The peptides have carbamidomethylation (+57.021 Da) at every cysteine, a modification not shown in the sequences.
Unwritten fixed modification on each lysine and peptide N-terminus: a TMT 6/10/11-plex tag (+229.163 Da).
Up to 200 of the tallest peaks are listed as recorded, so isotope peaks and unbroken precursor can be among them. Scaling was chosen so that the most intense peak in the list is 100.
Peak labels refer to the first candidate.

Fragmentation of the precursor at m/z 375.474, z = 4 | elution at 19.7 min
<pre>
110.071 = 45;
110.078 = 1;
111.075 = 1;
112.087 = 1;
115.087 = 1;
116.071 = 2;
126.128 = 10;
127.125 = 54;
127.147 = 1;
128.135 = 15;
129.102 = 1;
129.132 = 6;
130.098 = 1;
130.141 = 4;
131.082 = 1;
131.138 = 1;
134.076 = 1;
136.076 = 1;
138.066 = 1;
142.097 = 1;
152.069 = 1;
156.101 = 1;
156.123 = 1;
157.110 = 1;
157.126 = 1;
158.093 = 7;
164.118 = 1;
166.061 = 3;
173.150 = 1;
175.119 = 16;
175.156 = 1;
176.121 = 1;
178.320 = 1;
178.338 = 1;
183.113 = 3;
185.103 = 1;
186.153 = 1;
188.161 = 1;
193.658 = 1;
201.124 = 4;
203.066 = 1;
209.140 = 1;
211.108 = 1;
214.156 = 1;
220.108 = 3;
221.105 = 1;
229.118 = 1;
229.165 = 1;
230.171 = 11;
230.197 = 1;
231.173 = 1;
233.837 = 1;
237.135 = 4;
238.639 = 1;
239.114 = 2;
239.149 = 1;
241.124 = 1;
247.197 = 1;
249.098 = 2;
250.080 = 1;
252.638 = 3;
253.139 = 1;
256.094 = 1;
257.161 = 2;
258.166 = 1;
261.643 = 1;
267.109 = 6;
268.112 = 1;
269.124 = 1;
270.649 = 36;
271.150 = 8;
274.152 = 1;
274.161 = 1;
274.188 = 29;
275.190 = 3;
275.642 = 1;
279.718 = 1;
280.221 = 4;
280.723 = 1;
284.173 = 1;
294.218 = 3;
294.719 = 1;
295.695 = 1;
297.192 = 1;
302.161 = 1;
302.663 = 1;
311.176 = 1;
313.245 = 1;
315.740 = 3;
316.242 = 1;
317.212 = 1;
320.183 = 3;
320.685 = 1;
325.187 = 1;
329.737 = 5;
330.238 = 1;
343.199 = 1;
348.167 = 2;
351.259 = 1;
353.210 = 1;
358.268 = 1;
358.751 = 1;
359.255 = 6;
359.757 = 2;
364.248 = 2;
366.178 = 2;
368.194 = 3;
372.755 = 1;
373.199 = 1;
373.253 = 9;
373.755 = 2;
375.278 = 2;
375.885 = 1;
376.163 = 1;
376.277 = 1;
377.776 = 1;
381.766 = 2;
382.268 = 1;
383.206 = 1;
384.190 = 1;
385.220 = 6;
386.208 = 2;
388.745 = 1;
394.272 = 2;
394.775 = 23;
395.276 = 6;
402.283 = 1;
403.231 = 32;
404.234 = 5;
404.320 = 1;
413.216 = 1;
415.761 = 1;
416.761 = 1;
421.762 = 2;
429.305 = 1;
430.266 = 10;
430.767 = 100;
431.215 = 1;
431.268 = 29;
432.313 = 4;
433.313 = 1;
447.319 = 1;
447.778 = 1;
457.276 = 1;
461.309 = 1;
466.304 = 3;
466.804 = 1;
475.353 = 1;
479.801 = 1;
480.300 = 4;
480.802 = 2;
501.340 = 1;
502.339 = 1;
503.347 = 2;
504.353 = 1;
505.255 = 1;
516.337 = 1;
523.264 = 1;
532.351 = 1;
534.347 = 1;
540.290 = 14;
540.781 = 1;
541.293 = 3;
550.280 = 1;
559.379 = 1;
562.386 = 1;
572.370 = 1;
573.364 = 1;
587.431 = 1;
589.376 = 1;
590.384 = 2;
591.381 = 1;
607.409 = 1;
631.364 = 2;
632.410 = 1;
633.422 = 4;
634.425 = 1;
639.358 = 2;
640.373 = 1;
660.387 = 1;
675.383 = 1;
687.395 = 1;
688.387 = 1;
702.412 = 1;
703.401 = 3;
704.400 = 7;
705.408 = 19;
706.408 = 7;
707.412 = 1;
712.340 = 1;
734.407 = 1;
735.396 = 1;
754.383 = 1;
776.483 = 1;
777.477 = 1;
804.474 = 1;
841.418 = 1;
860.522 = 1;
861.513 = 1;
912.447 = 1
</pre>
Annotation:
175.119	y1 +R
274.188	y2 +V
403.231	y3 +E
540.290	y4 +H
270.649	y4++
639.358	y5 +V
320.183	y5++
754.383	y6 +D
841.418	y7 +S
211.108	y7++++
912.447	y8 +A
587.431	b1 +K
294.218	b1++
329.737	b2++ +A
373.253	b3++ +S
860.522	b4 +D
430.767	b4++
480.300	b5++ +V
157.110	y1-H2O
158.093	y1-NH3
257.161	y2-NH3
385.220	y3-H2O
386.208	y3-NH3
523.264	y4-NH3
261.643	y4-H2O++
311.176	y5-H2O++
364.248	b3-H2O++
421.762	b4-H2O++
201.124	int EV-CO
203.066	int SD
209.140	int VH-CO
229.118	int EV
237.135	int VH
239.114	int HE-CO
249.098	int HE-H2O
267.109	int HE
348.167	int VHE-H2O
366.178	int VHE
110.071	imm. H
112.087	imm. R-NH3
230.171	cleaved tag
126.128	tag reporter
127.125	tag reporter
128.135	tag reporter
129.132	tag reporter
130.141	tag reporter
131.138	tag reporter
111.075	imm. H 13C
176.121	y1 13C
231.173	cleaved tag 13C
258.166	y2-NH3 13C
268.112	int HE 13C
271.150	y4++ 13C
275.190	y2 13C
294.719	b1++ 13C
320.685	y5++ 13C
330.238	b2++ 13C
373.755	b3++ 13C
404.234	y3 13C
431.268	b4++ 13C
480.802	b5++ 13C
541.293	y4 13C
Possible sequences:
1) KASDVHEVR, probability 99%
Elemental formula: C59[13C]8H113N17[15N]2O19 | Monoisotopic mass: 1497.8669 Da | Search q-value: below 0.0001 | Precursor neutral mass: 1497.867 Da

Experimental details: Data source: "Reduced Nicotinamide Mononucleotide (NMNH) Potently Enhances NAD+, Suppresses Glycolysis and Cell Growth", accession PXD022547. The sample derives from Homo sapiens. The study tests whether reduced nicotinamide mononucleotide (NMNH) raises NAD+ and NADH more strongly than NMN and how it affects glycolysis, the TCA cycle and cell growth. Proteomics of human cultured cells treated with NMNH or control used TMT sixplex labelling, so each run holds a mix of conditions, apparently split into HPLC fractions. Proteins were cut into peptides with trypsin. Peptides were fragmented with HCD and the spectra were recorded on Orbitrap Fusion Lumos.